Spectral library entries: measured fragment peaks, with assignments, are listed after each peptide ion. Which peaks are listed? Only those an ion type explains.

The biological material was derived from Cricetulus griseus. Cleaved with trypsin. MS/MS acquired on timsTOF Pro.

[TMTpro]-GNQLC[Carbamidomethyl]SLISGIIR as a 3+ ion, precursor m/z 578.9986
175.116 34 y_1
305.215 24 whole tag
361.152 11 internal LC[Carbamidomethyl]S
362.237 16 b_1
448.282 11 a_2
458.304 13 y_4
476.278 41 b_2
545.336 45 y_5
576.340 34 a_3
604.336 100 b_3
658.422 44 y_6
689.424 10 a_4
717.431 18 b_4
771.503 13 y_7
858.540 35 y_8
1018.569 42 y_9
Estimated probability: 0.99